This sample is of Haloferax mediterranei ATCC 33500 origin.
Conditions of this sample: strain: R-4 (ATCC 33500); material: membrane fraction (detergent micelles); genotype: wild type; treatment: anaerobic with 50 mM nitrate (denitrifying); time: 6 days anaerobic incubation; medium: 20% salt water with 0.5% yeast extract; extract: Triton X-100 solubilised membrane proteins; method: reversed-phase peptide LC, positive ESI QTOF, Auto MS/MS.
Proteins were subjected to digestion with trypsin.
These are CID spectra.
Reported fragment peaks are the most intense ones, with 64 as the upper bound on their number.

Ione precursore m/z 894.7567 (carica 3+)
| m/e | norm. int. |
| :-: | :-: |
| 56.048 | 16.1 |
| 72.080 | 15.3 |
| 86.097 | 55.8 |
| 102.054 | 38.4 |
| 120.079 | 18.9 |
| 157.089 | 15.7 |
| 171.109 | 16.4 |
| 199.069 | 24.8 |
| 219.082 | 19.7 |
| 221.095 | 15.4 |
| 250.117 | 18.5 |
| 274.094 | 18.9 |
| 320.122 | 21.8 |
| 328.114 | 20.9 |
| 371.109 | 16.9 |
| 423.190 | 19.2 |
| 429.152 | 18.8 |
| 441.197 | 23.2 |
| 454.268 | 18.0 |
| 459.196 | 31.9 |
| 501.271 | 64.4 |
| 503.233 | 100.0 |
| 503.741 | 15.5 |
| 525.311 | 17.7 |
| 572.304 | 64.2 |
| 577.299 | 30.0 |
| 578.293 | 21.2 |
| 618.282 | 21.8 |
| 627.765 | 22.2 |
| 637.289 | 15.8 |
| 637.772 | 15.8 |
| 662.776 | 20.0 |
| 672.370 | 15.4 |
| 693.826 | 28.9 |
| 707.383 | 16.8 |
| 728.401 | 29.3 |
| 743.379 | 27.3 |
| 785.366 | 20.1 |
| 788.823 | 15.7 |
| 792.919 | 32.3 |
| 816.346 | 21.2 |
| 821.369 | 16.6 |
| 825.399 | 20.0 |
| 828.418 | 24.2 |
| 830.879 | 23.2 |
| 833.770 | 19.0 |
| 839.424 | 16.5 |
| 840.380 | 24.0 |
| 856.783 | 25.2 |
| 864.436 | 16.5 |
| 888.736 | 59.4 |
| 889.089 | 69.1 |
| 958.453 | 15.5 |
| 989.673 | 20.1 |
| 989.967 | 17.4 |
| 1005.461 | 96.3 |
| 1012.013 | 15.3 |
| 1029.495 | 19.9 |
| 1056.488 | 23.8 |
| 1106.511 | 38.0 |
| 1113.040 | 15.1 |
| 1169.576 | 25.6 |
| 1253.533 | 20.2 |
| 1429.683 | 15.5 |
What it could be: {"ESELLDPDKLAFAM(+15.99)TPSEDPAAYR": "90%"}
Modified residues: oxidation on M14
Elemental formula: C117H180N28O42S
Monoisotopic mass: 2681.2531 Da
Matched intensity: 41%
Cleavages seen: 6 of 23
Precursor neutral mass: 2681.248 Da
Annotated peaks: 86.10 -> immonium L/I, 102.05 -> a1, 120.08 -> immonium F, 199.07 -> b2-18, 328.11 -> b3-18, 441.20 -> b4-18, 503.23 -> y9^2, 572.30 -> b5, 577.30 -> y5, 618.28 -> y11-18^2, 672.37 -> int PDKLAF, 821.37 -> y7, 830.88 -> b15-17^2, 889.09 -> prec-17^3, 989.97 -> y18-17^2, 1005.46 -> y9, 1106.51 -> y10, 1253.53 -> y11